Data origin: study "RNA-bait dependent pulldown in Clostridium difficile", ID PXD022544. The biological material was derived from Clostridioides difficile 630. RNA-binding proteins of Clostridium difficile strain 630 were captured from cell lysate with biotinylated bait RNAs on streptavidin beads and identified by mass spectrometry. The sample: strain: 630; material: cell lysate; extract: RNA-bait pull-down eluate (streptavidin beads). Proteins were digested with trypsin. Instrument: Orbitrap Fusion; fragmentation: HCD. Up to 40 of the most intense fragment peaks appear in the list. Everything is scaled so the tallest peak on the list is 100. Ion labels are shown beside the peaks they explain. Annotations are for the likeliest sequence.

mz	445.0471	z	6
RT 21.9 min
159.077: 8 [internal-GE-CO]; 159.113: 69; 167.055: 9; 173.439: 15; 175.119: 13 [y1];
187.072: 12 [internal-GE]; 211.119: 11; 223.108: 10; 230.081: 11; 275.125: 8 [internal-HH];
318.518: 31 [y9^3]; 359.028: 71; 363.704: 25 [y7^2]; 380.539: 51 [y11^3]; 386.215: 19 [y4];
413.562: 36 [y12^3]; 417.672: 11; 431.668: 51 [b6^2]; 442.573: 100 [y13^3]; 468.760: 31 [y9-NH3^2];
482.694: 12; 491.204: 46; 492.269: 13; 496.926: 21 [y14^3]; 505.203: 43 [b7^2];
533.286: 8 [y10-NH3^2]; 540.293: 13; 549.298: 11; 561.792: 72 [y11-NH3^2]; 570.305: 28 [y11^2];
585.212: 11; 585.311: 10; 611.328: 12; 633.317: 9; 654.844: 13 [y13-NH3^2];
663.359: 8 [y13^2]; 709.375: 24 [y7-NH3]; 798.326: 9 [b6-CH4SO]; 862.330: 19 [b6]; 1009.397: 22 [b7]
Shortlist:
  YM[Oxidation]HHYNFPAYSVGEARPSRGPGR, very likely, 90%
Formula: C118H169N37O33S | Mass error: -0.6 ppm | Intensity explained: 65% | Backbone bonds with an ion: 10 of 22 | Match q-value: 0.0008